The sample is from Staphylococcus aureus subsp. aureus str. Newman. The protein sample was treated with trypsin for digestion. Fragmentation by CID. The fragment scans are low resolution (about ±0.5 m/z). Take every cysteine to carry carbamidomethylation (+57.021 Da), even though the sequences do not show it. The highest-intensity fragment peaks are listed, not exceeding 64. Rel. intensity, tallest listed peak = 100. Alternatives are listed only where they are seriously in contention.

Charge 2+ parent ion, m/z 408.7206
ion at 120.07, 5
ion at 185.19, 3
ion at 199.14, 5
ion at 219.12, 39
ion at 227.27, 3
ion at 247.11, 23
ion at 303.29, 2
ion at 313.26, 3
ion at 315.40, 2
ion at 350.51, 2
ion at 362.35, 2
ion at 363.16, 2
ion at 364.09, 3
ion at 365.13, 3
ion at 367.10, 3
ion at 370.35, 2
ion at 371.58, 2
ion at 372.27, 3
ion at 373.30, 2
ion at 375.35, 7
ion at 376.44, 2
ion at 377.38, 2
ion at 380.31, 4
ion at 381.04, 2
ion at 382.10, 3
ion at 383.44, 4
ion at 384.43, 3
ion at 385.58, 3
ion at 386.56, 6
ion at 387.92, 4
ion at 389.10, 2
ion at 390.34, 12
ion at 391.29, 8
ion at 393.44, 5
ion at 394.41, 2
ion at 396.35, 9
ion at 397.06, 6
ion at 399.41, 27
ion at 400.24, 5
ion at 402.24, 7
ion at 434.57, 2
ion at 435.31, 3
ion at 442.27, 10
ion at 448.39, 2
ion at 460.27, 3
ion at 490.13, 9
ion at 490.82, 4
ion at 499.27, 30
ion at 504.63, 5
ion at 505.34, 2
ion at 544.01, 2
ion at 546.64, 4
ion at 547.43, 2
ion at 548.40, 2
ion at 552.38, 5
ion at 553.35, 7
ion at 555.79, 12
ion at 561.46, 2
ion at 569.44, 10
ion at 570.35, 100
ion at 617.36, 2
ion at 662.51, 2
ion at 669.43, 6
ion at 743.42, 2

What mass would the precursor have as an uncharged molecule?
Take the m/z, subtract 1.00728, multiply what remains by 2, and you get 815.427 Da.

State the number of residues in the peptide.
Length: 7 residues.

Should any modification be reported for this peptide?
Yes. The peptide carries the following: a heavy SILAC label on K7.

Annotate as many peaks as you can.
mz,ion
313.26,y3
442.27,y4
570.35,y5
669.43,y6
247.11,b2
375.35,b3
552.38,y5-H2O
553.35,y5-NH3
219.12,a2
376.44,b3 13C

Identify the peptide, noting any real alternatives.
* FVQESAK[+8.0142] (high)

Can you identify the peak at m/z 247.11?
m/z: 247.11 | Ion: b2 | Description: the first 2 residues (FV), charge 1+

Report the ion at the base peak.
The m/z 570.35 peak is y5, meaning the last 5 residues (QESAK), charge 1+.